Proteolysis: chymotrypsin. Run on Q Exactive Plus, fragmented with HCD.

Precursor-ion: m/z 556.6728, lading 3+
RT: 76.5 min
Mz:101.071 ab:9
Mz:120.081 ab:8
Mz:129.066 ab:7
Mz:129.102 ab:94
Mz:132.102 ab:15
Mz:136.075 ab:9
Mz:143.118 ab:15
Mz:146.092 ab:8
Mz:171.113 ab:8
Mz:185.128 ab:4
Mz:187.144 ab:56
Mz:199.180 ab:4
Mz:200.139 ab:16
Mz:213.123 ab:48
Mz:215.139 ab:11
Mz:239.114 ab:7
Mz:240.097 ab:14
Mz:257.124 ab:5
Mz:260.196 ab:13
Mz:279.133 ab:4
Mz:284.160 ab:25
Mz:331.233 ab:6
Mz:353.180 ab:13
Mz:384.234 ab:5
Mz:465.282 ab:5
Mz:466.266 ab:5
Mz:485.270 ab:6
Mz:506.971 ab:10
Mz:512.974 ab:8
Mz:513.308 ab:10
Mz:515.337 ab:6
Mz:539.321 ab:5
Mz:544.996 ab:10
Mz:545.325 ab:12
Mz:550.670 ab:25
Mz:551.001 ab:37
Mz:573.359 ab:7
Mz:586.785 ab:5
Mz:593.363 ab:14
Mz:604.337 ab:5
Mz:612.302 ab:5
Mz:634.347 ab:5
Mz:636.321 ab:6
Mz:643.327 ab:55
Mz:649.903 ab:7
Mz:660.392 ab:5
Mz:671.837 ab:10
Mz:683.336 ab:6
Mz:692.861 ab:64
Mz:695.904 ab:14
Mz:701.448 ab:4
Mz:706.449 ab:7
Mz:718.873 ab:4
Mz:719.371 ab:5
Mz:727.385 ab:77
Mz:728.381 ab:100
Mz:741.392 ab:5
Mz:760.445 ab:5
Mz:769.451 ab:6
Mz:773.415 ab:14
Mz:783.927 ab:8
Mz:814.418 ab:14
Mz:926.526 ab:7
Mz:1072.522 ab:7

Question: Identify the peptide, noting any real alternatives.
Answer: QQLIKENLKEIAKL 0.99

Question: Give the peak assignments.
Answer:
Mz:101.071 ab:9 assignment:a1
Mz:120.081 ab:8 assignment:?
Mz:129.066 ab:7 assignment:?
Mz:129.102 ab:94 assignment:?
Mz:132.102 ab:15 assignment:y1
Mz:136.075 ab:9 assignment:?
Mz:143.118 ab:15 assignment:?
Mz:146.092 ab:8 assignment:?
Mz:171.113 ab:8 assignment:?
Mz:185.128 ab:4 assignment:?
Mz:187.144 ab:56 assignment:?
Mz:199.180 ab:4 assignment:?
Mz:200.139 ab:16 assignment:?
Mz:213.123 ab:48 assignment:?
Mz:215.139 ab:11 assignment:?
Mz:239.114 ab:7 assignment:b2-H2O
Mz:240.097 ab:14 assignment:b2-NH3
Mz:257.124 ab:5 assignment:b2
Mz:260.196 ab:13 assignment:y2
Mz:279.133 ab:4 assignment:?
Mz:284.160 ab:25 assignment:?
Mz:331.233 ab:6 assignment:y3
Mz:353.180 ab:13 assignment:b3-NH3
Mz:384.234 ab:5 assignment:?
Mz:465.282 ab:5 assignment:b4-H2O
Mz:466.266 ab:5 assignment:b4-NH3
Mz:485.270 ab:6 assignment:int IKEN
Mz:506.971 ab:10 assignment:?
Mz:512.974 ab:8 assignment:?
Mz:513.308 ab:10 assignment:?
Mz:515.337 ab:6 assignment:?
Mz:539.321 ab:5 assignment:b9-H2O 2+
Mz:544.996 ab:10 assignment:?
Mz:545.325 ab:12 assignment:?
Mz:550.670 ab:25 assignment:parent-H2O 3+
Mz:551.001 ab:37 assignment:parent-NH3 3+
Mz:573.359 ab:7 assignment:y5
Mz:586.785 ab:5 assignment:?
Mz:593.363 ab:14 assignment:y10 2+
Mz:604.337 ab:5 assignment:b10-NH3 2+
Mz:612.302 ab:5 assignment:?
Mz:634.347 ab:5 assignment:?
Mz:636.321 ab:6 assignment:?
Mz:643.327 ab:55 assignment:?
Mz:649.903 ab:7 assignment:y11 2+
Mz:660.392 ab:5 assignment:b11-H2O 2+
Mz:671.837 ab:10 assignment:?
Mz:683.336 ab:6 assignment:?
Mz:692.861 ab:64 assignment:?
Mz:695.904 ab:14 assignment:b12-H2O 2+
Mz:701.448 ab:4 assignment:y6
Mz:706.449 ab:7 assignment:y12 2+
Mz:718.873 ab:4 assignment:?
Mz:719.371 ab:5 assignment:?
Mz:727.385 ab:77 assignment:?
Mz:728.381 ab:100 assignment:?
Mz:741.392 ab:5 assignment:?
Mz:760.445 ab:5 assignment:b13-NH3 2+
Mz:769.451 ab:6 assignment:?
Mz:773.415 ab:14 assignment:?
Mz:783.927 ab:8 assignment:?
Mz:814.418 ab:14 assignment:?
Mz:926.526 ab:7 assignment:?
Mz:1072.522 ab:7 assignment:?